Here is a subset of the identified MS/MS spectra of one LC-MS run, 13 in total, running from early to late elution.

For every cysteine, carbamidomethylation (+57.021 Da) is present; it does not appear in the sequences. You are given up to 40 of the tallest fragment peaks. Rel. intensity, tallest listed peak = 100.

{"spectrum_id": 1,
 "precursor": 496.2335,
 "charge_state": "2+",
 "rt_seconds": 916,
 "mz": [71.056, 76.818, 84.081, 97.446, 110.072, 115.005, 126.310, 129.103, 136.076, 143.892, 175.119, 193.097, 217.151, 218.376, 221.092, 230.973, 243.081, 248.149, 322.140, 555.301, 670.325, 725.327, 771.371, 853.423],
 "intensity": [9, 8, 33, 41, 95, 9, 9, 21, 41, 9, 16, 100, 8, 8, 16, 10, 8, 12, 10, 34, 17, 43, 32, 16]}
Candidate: GYTDHDRK - fairly high
Formula: C41H62N14O15
Peak annotations:
84.081,imm K-NH3
110.072,imm H
129.103,y1-H2O
136.076,imm Y
193.097,a2
221.092,b2
322.140,b3
555.301,y4
670.325,y5
771.371,y6

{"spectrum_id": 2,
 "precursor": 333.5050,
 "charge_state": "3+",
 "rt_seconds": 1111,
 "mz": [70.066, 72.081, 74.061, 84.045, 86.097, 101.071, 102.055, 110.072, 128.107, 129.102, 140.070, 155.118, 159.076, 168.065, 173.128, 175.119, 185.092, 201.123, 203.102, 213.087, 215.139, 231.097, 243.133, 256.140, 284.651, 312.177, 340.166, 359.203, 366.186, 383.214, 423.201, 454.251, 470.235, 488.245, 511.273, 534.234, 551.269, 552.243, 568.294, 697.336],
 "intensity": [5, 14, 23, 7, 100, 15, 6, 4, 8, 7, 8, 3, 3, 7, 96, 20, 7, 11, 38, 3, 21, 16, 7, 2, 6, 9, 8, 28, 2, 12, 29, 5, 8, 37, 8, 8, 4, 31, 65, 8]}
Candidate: TVTEGGAAHR - high
Formula: C40H67N15O15
Peak annotations:
72.081,imm V
74.061,a1
84.045,imm E-H2O
102.055,imm E
110.072,imm H
173.128,a2
175.119,y1
201.123,b2
203.102,TE-CO internal
213.087,TE-H2O internal
231.097,TE internal
256.140,y5++
284.651,y6++
312.177,y2
340.166,y7-H2O++
366.186,y3-NH3
383.214,y3
454.251,y4
511.273,y5
551.269,y6-NH3
568.294,y6
697.336,y7

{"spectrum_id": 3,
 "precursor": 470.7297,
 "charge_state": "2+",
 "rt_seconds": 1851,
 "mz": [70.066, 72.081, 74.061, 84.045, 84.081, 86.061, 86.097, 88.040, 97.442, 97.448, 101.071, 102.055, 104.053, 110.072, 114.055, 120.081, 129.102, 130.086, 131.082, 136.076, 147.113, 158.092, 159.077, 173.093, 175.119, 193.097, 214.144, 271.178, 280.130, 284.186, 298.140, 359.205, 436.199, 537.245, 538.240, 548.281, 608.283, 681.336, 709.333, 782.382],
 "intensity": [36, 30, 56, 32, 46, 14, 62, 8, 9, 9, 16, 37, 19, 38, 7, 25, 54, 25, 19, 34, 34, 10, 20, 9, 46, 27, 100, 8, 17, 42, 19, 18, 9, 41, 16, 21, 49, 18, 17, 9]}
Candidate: SASFSQGTR - fairly high
Formula: C38H61N13O15
Peak annotations:
74.061,imm T
84.045,imm Q-NH3
101.071,imm Q
120.081,imm F
131.082,a2
158.092,y1-NH3
159.077,b2
175.119,y1
548.281,y5
782.382,y7

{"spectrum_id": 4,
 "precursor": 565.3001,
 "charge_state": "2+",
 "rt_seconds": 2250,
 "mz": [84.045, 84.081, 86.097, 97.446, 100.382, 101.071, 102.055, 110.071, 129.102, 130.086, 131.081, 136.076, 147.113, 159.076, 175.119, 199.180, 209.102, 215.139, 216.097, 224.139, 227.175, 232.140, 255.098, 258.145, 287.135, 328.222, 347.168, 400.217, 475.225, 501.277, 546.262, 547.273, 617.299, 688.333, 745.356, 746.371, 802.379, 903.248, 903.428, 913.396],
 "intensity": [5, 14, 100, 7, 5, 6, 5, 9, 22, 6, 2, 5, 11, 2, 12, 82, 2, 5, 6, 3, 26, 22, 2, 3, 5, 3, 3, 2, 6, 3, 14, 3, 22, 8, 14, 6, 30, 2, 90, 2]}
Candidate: IITGGAAAQDGR - high
Formula: C46H80N16O17
Peak annotations:
84.045,imm Q-NH3
86.097,imm L/I
101.071,imm Q
131.081,TG-CO internal
159.076,TG internal
175.119,y1
199.180,a2
215.139,IT internal
216.097,TGG internal
227.175,b2
232.140,y2
287.135,TGGA internal
328.222,b3
347.168,y3
475.225,y4
546.262,y5
617.299,y6
688.333,y7
745.356,y8
802.379,y9
903.428,y10

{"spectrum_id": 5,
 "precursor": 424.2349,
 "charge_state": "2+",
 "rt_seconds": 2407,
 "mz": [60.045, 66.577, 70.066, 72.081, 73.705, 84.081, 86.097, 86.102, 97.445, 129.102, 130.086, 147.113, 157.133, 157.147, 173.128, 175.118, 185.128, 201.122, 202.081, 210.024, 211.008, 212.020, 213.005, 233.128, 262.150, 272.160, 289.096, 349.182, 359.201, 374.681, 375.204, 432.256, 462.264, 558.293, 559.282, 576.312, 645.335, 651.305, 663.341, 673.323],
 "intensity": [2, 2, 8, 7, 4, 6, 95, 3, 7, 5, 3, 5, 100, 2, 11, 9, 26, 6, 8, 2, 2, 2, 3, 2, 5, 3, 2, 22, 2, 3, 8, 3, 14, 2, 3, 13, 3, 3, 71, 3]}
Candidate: ALSNLSSR - high
Formula: C34H62N12O13
Peak annotations:
60.045,imm S
86.097,imm L/I
157.133,a2
173.128,LS-CO internal
175.118,y1
185.128,b2
201.122,LS internal
202.081,SN internal
262.150,y2
272.160,b3
349.182,y3
462.264,y4
558.293,y5-H2O
559.282,y5-NH3
576.312,y5
645.335,y6-H2O
663.341,y6

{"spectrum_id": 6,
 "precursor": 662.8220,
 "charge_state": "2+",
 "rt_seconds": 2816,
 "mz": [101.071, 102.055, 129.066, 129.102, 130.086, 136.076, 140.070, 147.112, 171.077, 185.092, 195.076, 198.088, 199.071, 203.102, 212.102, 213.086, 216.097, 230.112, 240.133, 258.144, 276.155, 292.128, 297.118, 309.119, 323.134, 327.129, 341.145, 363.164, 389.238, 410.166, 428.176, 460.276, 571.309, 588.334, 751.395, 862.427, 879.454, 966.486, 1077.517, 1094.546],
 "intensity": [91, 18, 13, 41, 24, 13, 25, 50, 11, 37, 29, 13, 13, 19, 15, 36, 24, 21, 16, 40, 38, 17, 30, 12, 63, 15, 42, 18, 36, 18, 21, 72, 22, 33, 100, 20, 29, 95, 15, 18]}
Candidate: ETQSQYQALEK - high
Formula: C56H89N15O22
Peak annotations:
101.071,imm Q
102.055,a1
129.102,y1-H2O
130.086,y1-NH3
136.076,imm Y
147.112,y1
198.088,QS-H2O internal
203.102,a2
212.102,TQ-H2O internal
213.086,b2-H2O
216.097,QS internal
230.112,TQ internal
258.144,y2-H2O
276.155,y2
292.128,QY internal
341.145,b3-H2O
363.164,YQA internal
389.238,y3
428.176,b4-H2O
460.276,y4
571.309,y5-NH3
588.334,y5
751.395,y6
862.427,y7-NH3
879.454,y7
966.486,y8
1077.517,y9-NH3
1094.546,y9

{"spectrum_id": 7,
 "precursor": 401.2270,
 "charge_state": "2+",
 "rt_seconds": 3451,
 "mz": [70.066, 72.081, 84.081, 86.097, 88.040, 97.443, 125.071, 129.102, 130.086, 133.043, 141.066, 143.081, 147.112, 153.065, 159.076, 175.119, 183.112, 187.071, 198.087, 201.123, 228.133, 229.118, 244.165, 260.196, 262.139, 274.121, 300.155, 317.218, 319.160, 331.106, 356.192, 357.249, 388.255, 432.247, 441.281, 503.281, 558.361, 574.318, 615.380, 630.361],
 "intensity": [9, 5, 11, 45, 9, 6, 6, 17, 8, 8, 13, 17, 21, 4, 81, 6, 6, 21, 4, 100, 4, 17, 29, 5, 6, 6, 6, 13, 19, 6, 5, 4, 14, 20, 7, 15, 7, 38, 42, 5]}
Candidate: DAGGIAGLK - high
Formula: C34H60N10O12
Peak annotations:
84.081,imm K-NH3
86.097,imm L/I
88.040,a1
129.102,y1-H2O
130.086,y1-NH3
147.112,y1
159.076,a2
187.071,b2
228.133,GGI internal
260.196,y2
317.218,y3
388.255,y4
558.361,y6
615.380,y7

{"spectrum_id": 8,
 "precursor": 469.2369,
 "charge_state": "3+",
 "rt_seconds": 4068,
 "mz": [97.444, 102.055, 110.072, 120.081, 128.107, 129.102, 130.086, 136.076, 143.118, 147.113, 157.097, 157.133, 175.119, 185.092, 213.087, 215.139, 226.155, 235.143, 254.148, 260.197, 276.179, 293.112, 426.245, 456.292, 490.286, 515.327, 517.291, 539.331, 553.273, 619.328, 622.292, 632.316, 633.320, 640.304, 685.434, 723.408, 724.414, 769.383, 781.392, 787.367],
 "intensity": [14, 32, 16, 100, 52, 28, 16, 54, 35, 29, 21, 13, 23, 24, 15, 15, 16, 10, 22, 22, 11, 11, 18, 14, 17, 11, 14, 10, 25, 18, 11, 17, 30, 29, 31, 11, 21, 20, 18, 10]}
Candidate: SPRPDSFETEIK - high
Formula: C61H96N16O22
Peak annotations:
102.055,imm E
120.081,imm F
129.102,y1-H2O
130.086,y1-NH3
147.113,y1
157.097,a2
185.092,b2
260.197,y2
490.286,y4
553.273,b5
619.328,y5
622.292,b6-H2O
640.304,b6
787.367,b7

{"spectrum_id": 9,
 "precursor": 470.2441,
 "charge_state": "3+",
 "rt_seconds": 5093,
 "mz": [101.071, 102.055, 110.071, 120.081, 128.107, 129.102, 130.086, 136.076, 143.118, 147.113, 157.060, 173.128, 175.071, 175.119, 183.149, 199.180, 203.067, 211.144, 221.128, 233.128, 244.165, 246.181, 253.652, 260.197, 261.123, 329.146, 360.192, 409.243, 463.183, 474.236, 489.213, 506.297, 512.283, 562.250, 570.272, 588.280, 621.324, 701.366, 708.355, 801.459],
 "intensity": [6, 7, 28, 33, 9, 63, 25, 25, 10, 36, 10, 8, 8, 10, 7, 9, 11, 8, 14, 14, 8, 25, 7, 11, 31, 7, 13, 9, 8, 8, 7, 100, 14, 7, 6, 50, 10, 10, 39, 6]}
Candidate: KMDVGGLSDPYVK - high
Formula: C62H101N15O20S
Peak annotations:
129.102,y1-H2O
130.086,y1-NH3
136.076,imm Y
147.113,y1
175.071,SD-CO internal
203.067,SD internal
233.128,PY-CO internal
246.181,y2
253.652,y4++
261.123,PY internal
329.146,DVGG internal
360.192,PYV internal
409.243,y3
463.183,SDPY internal
474.236,b4
506.297,y4
570.272,b6-H2O
588.280,b6
621.324,y5
701.366,b7
708.355,y6

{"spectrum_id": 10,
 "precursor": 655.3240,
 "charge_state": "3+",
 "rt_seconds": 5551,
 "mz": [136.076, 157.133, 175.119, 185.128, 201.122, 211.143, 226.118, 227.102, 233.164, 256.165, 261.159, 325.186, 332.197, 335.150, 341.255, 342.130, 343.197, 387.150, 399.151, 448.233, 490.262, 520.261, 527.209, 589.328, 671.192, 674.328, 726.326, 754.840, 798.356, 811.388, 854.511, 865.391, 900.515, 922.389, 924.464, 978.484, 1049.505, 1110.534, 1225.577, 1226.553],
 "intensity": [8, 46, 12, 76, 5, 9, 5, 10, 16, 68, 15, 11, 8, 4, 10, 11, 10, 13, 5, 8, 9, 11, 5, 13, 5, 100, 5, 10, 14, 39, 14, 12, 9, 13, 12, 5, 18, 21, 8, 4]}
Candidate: LAAISGPEDGEIHPEICR - high
Formula: C83H134N24O29S
Peak annotations:
157.133,a2
175.119,y1
185.128,b2
201.122,IS internal
227.102,PE internal
256.165,b3
335.150,y2
342.130,PED internal
343.197,AAIS internal
399.151,GPED internal
448.233,y3
674.328,y5
726.326,y12++
754.840,y13++
798.356,y14++
811.388,y6
924.464,y7
1110.534,y9

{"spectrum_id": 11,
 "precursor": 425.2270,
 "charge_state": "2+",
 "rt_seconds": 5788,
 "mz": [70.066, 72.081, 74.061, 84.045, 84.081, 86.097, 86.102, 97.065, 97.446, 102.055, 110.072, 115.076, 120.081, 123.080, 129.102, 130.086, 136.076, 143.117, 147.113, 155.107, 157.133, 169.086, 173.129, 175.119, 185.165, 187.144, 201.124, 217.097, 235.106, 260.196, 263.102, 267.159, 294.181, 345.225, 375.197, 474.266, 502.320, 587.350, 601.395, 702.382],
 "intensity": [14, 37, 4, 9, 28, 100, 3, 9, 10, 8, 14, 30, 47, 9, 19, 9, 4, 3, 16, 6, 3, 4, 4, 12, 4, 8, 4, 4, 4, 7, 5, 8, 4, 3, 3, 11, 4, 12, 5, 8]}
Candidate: FDIELGR - fairly high
Formula: C38H60N10O12
Peak annotations:
84.045,imm E-H2O
86.097,imm L/I
102.055,imm E
120.081,imm F
175.119,y1
235.106,a2
263.102,b2
294.181,y5++
345.225,y3
474.266,y4
587.350,y5
702.382,y6

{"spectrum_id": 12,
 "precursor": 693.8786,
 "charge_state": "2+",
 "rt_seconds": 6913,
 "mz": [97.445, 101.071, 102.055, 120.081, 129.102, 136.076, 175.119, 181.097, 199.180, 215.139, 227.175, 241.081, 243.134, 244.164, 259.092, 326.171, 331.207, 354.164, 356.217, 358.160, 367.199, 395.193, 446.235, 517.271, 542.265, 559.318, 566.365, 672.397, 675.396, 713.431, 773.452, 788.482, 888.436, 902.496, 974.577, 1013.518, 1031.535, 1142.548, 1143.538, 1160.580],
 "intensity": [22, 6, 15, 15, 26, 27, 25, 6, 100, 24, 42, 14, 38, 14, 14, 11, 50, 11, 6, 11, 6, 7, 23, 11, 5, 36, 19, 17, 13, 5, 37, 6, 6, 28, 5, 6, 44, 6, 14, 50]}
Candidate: LLEEETLIDGVR - high
Formula: C60H103N15O22
Peak annotations:
102.055,imm E
175.119,y1
199.180,a2
215.139,TL internal
227.175,b2
241.081,EE-H2O internal
243.134,LE internal
259.092,EE internal
331.207,y3
356.217,b3
446.235,y4
559.318,y5
672.397,y6
773.452,y7
902.496,y8
1013.518,y9-H2O
1031.535,y9
1143.538,y10-NH3
1160.580,y10

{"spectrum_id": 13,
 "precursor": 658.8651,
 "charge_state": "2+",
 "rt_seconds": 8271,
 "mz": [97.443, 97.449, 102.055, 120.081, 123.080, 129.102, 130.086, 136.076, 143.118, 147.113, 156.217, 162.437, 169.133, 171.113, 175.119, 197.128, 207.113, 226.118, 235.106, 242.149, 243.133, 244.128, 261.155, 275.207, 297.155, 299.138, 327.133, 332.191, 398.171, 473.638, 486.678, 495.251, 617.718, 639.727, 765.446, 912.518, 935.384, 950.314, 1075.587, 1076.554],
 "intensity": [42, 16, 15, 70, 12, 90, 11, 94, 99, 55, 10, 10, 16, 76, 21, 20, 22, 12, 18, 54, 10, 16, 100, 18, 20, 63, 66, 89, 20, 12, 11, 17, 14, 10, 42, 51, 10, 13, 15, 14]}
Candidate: GLAYFTEFLKK - high
Formula: C65H97N13O16
Peak annotations:
102.055,imm E
120.081,imm F
129.102,y1-H2O
130.086,y1-NH3
136.076,imm Y
143.118,a2
147.113,y1
171.113,b2
207.113,AY-CO internal
235.106,AY internal
242.149,b3
275.207,y2
765.446,y6
912.518,y7
1075.587,y8

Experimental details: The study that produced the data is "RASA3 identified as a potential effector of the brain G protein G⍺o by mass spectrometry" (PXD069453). The analysed material came from Mus musculus. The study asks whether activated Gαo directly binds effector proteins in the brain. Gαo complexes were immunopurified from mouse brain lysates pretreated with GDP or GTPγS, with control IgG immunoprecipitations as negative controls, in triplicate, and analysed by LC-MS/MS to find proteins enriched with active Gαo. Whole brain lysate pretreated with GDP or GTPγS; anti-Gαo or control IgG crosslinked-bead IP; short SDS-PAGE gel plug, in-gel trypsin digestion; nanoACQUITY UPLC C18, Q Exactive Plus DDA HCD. The sample: material: whole brain lysate immunoprecipitate; treatment: anti-Gαo IP, GTPγS; dose: 100 µM nucleotide; extract: gel plug in-gel tryptic digest. Digestion protease: trypsin. Fragmentation was carried out by HCD, with Q Exactive Plus as the instrument.